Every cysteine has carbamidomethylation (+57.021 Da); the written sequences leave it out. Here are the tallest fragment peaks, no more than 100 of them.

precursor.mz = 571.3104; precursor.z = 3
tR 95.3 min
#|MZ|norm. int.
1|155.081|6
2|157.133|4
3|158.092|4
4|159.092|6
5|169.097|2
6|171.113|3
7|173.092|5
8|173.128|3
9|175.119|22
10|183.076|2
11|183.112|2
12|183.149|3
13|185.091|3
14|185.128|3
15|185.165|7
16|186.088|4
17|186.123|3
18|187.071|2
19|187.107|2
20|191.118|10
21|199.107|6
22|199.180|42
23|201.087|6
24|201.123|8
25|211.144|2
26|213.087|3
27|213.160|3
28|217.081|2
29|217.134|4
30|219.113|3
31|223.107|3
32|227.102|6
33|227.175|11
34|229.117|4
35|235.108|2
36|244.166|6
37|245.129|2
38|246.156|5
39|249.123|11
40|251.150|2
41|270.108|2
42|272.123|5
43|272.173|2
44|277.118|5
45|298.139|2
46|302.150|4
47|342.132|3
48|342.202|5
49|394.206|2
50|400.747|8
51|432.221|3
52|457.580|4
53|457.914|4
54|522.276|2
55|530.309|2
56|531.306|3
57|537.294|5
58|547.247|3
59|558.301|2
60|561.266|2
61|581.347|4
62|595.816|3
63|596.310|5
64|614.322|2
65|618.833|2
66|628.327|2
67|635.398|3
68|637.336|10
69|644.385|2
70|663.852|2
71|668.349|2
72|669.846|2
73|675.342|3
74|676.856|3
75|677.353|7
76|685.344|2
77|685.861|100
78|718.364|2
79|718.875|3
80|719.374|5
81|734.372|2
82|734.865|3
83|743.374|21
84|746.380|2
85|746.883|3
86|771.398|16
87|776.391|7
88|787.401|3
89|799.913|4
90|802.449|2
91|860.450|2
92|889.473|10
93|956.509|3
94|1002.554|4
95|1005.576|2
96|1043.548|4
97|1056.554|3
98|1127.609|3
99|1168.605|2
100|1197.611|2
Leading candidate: LIDPEAGTDRIGWLR
Confidence in the match: near certain, 99%
Modified residues: none | Elemental formula: C76H122N22O23 | Calculated monoisotopic mass: 1710.9053 Da | Error: +2.4 ppm | Matched intensity: 57% | Protein: Dihydroorotase, multifunctional complex type (SPO0284, Q5LX78) | Location: 11-25 | Organism: Ruegeria pomeroyi | Order taken from the database: E5-A6, G7-D9, G12-L14
Peak identities: 175.119 y1; 531.306 y4; 644.385 y5; 400.747 y6++; 537.294 y9++; 637.336 y11++; 685.861 y12++; 457.580 y12+++; 743.374 y13++; 799.913 y14++; 227.175 b2; 342.202 b3; 158.092 y1-NH3; 1056.554 y9-NH3; 628.327 y11-H2O++; 676.856 y12-H2O++; 677.353 y12-NH3++; 734.372 y13-H2O++; 734.865 y13-NH3++; 199.180 a2; 171.113 int IG; 173.092 int EA-CO; 183.076 int EA-H2O; 185.091 int DP-CO; 199.107 int PE-CO; 201.087 int EA; 201.123 int ID-CO; 213.087 int DP; 217.081 int TD; 227.102 int PE; 229.117 int ID; 298.139 int PEA; 159.092 imm(W); 457.914 y12+++ iso1
Probable second peptide in the scan: AFGPFFSGKPLEGEAR (3+), giving 219.113 b2; 246.156 y2; 432.221 y4; 771.398 y7; 956.509 y9; 1043.548 y10

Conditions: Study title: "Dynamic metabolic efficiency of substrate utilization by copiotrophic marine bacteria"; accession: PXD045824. The study's record names Alteromonas macleodii and Ruegeria pomeroyi DSS-3. Conditions of this sample: strain: DSS-3; material: cells; medium: glucose + acetate. Enzyme: trypsin. Tandem mass spectra were obtained on Orbitrap Fusion.